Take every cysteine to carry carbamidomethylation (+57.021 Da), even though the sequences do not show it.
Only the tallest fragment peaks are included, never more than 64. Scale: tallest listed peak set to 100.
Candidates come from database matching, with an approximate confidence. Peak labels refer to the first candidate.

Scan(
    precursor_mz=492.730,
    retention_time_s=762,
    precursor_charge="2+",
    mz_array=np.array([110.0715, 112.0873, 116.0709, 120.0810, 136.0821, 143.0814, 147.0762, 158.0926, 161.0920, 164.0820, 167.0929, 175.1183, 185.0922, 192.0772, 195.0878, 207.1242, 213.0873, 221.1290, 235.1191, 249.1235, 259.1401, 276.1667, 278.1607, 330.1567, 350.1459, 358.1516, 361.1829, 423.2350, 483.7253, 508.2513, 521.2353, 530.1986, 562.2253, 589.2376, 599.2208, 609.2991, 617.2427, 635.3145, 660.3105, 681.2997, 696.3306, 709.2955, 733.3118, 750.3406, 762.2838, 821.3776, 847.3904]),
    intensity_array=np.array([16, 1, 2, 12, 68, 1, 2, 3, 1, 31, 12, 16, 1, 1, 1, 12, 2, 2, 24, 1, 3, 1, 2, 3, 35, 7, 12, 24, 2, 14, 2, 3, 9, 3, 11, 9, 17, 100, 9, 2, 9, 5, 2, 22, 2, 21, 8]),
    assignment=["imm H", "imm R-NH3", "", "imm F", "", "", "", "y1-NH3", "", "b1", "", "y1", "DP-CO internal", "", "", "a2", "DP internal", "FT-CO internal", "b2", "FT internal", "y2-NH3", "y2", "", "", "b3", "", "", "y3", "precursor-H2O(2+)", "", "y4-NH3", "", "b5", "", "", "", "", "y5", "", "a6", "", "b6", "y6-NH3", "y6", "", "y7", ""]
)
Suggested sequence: [Delta:H(2)C(2)]-HADPDFTR 85%
Monoisotopic mass: 983.4461 Da; Matched intensity: 64%; Backbone bonds with an ion: 6 of 7; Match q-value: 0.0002; Organism: Homo sapiens; Order not fixed by the main ion series: P4-D5

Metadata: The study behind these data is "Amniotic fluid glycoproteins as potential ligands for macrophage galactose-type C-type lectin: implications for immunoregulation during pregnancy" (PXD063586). Derived from Homo sapiens. The study tests whether human amniotic fluid glycoproteins bind the macrophage galactose-type C-type lectin (MGL, CLEC10A), a possible immunoregulatory route during pregnancy. Amniotic fluid proteins were isolated by MGL pull-down and by the GalNAc-binding lectins WFL and VVL, and identified by LC-MS/MS. MGL-isolated proteins were also separated by gel into fractions. Experimental condition: material: amniotic fluid. The proteins were cleaved with trypsin. MS instrument: Orbitrap Exploris 480.